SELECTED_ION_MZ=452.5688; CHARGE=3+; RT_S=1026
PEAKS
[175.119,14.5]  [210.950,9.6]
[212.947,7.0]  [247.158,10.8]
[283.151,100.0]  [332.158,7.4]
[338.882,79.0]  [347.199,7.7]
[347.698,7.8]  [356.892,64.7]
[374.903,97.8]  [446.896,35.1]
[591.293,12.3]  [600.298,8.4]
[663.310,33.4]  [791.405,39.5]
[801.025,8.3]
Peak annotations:
175.119: y1
663.310: y5
332.158: y5^2
791.405: y6
600.298: y9^2
283.151: b4^2
347.199: b5^2
591.293: b9^2
446.896: precursor-NH3^3
First choice: RRHDKPDFER 0.90
Mods: none | Elemental formula: C57H90N22O17 | Calculated monoisotopic mass: 1354.6854 Da | Mass error: -0.6 ppm | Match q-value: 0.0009 | Source protein: Titin (Ttn, A2ASS6) | Species: Mus musculus

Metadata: Species sampled: Mus musculus. Digestion was done with trypsin. Source instrument: Q Exactive.